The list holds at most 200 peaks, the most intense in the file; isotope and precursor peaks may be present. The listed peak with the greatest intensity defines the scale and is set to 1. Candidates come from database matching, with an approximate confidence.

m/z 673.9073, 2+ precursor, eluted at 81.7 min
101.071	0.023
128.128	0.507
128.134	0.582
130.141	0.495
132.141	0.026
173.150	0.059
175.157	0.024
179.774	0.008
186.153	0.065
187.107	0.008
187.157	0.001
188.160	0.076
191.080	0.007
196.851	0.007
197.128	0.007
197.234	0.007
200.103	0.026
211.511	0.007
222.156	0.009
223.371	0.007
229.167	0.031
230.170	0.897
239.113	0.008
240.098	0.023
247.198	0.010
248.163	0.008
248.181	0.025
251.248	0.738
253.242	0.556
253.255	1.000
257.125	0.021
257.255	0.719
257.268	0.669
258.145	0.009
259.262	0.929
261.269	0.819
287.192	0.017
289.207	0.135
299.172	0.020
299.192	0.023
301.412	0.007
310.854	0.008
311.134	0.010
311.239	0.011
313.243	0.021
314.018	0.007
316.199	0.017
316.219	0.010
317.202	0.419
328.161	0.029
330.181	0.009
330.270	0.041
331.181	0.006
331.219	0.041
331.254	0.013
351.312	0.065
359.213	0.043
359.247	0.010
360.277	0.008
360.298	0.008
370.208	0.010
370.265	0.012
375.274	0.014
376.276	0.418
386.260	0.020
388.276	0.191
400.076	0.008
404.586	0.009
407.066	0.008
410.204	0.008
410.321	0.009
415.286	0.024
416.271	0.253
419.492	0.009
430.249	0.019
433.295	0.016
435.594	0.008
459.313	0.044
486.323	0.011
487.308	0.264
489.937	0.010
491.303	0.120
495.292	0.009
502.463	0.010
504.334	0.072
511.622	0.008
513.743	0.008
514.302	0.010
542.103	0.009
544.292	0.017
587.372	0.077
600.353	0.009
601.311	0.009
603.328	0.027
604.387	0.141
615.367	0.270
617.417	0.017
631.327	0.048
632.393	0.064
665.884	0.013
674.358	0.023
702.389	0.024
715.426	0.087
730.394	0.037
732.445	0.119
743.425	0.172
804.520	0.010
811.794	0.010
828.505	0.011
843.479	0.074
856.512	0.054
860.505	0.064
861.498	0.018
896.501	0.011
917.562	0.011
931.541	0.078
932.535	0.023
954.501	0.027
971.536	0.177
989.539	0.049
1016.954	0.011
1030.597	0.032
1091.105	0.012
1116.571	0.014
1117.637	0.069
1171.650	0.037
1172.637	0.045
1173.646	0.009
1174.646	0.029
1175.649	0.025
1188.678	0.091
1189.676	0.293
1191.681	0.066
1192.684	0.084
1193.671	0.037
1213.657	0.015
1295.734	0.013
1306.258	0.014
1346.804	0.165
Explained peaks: 230.170: intact tag; 128.134: reporter; 128.128: reporter; 130.141: reporter; 317.202: b1; 376.276: y1; 615.367: b4; 487.308: b3; 416.271: b2; 388.276: a2; 971.536: b7; 743.425: b5; 1346.804: precursor; 604.387: y3; 289.207: a1; 491.303: y2; 732.445: y4; 715.426: y4-17; 931.541: y6; 587.372: a4; 843.479: y5-17; 860.505: y5; 856.512: b6; 459.313: a3; 328.161: AQQ internal; 954.501: b7-17; 101.071: imm(Q); 299.172: VAQ internal; 359.247: y1-17; 370.208: QQL internal
Proposed peptide: [TMT6plex]-SVAQQLDK[TMT6plex], 0.99
Molecular formula: C53[13C]8H105N13[15N]2O18 | Matched intensity: 43% | Backbone bonds with an ion: 7 of 7 | Protein: Endoplasmic reticulum transmembrane protein (MGAL_10B048611, A0A8B6F1A7) | Location: 173-180 | Organism: Mytilus galloprovincialis | Measured neutral mass: 1345.800 Da | Residues whose order the peaks leave open: none

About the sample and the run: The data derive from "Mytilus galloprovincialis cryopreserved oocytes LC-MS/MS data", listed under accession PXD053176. Organism: Mytilus galloprovincialis. Conditions of this sample: material: oocytes; multiplexed conditions: seawater control, DMSO 1.5 M, ethylene glycol 1.5 M, each cryoprotectant with flash freezing or monitored slow freezing; fraction: 4. Cleaved with trypsin. MS/MS acquired on LTQ Orbitrap Elite.